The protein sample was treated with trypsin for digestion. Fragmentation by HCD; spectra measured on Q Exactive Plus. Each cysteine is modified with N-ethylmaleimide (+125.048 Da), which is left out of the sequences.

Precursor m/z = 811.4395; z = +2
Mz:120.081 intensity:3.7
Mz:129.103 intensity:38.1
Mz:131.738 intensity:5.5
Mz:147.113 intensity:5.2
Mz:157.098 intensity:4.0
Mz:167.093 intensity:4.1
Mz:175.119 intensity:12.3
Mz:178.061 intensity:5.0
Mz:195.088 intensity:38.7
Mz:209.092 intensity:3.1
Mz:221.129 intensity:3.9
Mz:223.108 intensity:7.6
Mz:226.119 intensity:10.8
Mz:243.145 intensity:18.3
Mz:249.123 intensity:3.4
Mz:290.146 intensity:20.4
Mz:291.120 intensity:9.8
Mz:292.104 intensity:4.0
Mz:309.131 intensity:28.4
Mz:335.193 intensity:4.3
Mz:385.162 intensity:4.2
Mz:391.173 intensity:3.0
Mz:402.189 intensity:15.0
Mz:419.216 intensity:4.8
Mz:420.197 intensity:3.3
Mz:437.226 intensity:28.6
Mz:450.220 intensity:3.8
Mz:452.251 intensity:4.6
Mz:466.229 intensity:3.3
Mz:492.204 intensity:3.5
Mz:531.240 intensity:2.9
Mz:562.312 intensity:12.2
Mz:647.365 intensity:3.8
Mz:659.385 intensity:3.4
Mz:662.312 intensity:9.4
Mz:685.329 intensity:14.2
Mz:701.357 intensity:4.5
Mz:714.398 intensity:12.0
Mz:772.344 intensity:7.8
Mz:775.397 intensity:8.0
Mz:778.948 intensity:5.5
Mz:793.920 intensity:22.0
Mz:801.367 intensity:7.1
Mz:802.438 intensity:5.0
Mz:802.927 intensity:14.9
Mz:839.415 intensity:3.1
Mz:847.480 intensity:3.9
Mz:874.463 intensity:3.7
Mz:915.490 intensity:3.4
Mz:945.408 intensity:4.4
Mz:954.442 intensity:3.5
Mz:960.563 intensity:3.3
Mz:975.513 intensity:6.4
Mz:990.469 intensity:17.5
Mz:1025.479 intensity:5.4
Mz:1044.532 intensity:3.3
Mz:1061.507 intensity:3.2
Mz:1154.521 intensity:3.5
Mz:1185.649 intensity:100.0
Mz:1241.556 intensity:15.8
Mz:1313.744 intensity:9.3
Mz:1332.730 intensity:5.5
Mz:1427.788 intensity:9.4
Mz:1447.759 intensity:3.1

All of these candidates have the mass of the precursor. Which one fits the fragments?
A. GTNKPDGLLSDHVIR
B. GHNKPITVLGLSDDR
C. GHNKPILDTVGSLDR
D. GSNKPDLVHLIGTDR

B, sequence GHNKPITVLGLSDDR. Per candidate, the matched b and y ions number 2 for A, 19 for B, 13 for C and 4 for D.

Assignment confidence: very high, 99%
Fragment annotation:
167.09	a2
175.12	y1
195.09	b2
243.15	int NK
290.15	y2
291.12	b3-H2O
292.10	b3-NH3
309.13	b3
419.22	b4-H2O
420.20	b4-NH3
437.23	b4
492.20	y4
647.37	b6
662.31	y6
714.40	y13++
775.40	y7
802.44	prec-H2O++
802.93	prec-NH3++
847.48	b8
874.46	y8
960.56	b9
975.51	y9
1185.65	y11
1313.74	y12
1332.73	b13
1427.79	y13
1447.76	b14